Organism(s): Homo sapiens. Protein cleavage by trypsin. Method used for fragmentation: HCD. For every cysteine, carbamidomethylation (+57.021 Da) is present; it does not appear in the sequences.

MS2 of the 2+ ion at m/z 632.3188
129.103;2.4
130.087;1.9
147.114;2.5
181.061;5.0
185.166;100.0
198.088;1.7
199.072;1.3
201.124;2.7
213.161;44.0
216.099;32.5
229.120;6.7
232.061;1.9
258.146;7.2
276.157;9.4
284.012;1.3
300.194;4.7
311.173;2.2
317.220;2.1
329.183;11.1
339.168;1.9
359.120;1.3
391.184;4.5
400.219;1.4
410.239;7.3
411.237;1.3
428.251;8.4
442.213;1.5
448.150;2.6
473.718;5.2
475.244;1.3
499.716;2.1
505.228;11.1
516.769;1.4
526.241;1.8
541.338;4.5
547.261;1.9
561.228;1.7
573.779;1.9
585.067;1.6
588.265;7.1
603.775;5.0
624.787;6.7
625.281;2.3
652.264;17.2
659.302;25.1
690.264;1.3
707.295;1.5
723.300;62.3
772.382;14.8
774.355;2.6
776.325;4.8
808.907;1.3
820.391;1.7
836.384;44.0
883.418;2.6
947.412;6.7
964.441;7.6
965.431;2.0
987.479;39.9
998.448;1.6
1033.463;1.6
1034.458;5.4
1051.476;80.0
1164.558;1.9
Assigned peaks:
147.114: y1 +K
276.157: y2 +E
391.184: y3 +D
505.228: y4 +N
652.264: y5 +M[+15.9949]
723.300: y6 +A
836.384: y7 +I
964.441: y8 +Q
1051.476: y9 +S
526.241: y9^2
1164.558: y10 +I
213.161: b2 +VI
300.194: b3 +S
428.251: b4 +Q
541.338: b5 +I
129.103: y1-18
130.087: y1-17
258.146: y2-18
588.265: y5-64
659.302: y6-64
772.382: y7-64
947.412: y8-17
473.718: y8-18^2
987.479: y9-64
1033.463: y9-18
1034.458: y9-17
573.779: y10-18^2
410.239: b4-18
185.166: a2
198.088: int. SQ-18
201.124: int. IS
216.099: int. SQ
311.173: int. ISQ-18
329.183: int. ISQ
359.120: int. NDE
400.219: int. SQIA
448.150: int. AM[+15.9949]ND
Candidates: {"VISQIAM[+15.9949]NDEK": "99%"}
Formula: C52H90N14O20S; Precursor error: +4.3 ppm; Intensity explained: 90%; Precursor neutral mass: 1262.623 Da; Order not shown by the fragments: none